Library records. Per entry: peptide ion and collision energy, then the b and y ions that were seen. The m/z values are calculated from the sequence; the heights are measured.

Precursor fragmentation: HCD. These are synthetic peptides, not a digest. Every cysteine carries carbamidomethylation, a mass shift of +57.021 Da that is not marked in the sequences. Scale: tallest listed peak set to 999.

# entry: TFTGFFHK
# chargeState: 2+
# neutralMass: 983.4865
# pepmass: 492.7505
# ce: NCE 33
(147.113,929) y1
(249.123,360) b2
(284.172,440) y2
(289.658,10) y4^2+
(318.169,20) y5^2+
(350.171,30) b3
(368.692,80) y6^2+
(431.240,170) y3
(442.227,70) y7^2+
(578.309,90) y4
(635.330,390) y5
(701.329,20) b6
(736.378,999) y6
(883.446,80) y7

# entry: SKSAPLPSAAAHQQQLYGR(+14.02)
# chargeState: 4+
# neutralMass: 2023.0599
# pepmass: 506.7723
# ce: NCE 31
(189.135,40) y1
(216.134,60) b2
(236.132,150) b5^2+
(246.156,90) y2
(292.674,20) b6^2+
(303.166,10) b3
(374.203,360) b4
(409.219,210) y3
(471.256,340) b5
(480.916,490) y13^3+
(522.273,340) y8^2+
(557.791,150) y9^2+
(584.340,360) b6
(593.310,240) y10^2+
(628.828,390) y11^2+
(650.362,140) y5
(672.344,909) y12^2+
(720.871,999) y13^2+
(768.425,40) b8
(777.413,10) y14^2+
(778.421,220) y6
(906.479,290) y7
(1043.538,170) y8
(1114.575,50) y9
(1185.612,10) y10

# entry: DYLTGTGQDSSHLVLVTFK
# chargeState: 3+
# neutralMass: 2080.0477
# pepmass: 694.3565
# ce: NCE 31
(147.113,280) y1
(279.098,999) b2
(294.181,240) y2
(392.182,170) b3
(395.229,440) y3
(478.800,20) y8^2+
(493.229,100) b4
(494.297,140) y4
(565.832,50) y10^2+
(607.381,200) y5
(623.346,60) y11^2+
(687.375,40) y12^2+
(706.450,140) y6
(715.886,280) y13^2+
(766.409,170) y14^2+
(794.920,450) y15^2+
(819.534,100) y7
(845.444,569) y16^2+
(901.986,120) y17^2+
(956.593,90) y8
(1043.625,70) y9
(1130.657,90) y10
(1245.684,110) y11
(1373.742,20) y12
(1430.764,30) y13

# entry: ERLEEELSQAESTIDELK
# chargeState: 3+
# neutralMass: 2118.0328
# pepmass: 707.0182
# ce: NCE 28
(147.113,60) y1
(260.197,90) y2
(389.239,60) y3
(393.685,60) b6^2+
(450.227,230) b7^2+
(493.743,160) b8^2+
(504.266,260) y4
(528.278,60) b4
(557.772,150) b9^2+
(567.288,50) y10^2+
(593.291,310) b10^2+
(617.350,190) y5
(657.320,90) b5
(718.398,270) y6
(786.363,999) b6
(805.430,839) y7
(899.447,689) b7
(934.473,719) y8
(986.479,330) b8
(1005.510,929) y9
(1114.537,270) b9
(1133.568,190) y10
(1185.575,90) b10
(1220.600,160) y11

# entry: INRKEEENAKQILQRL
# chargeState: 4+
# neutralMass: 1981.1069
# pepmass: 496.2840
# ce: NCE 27
(132.102,50) y1
(228.134,20) b2
(256.669,30) b4^2+
(265.176,70) y4^2+
(288.203,70) y2
(321.190,100) b5^2+
(321.719,20) y5^2+
(385.711,50) b6^2+
(385.748,50) y6^2+
(404.883,60) b10^3+
(416.262,639) y3
(447.569,340) b11^3+
(449.795,50) y7^2+
(450.233,70) b7^2+
(485.263,400) b12^3+
(507.254,60) b8^2+
(512.330,70) b4
(522.958,90) b13^3+
(529.346,999) y4
(542.335,110) y9^2+
(542.773,280) b9^2+
(585.667,80) y14^3+
(606.820,929) b10^2+
(617.678,30) b15^3+
(623.682,589) y15^3+
(641.373,30) b5
(642.430,659) y5
(670.849,310) b11^2+
(727.392,110) b12^2+
(735.899,20) y12^2+
(770.488,270) y6
(1084.538,50) b9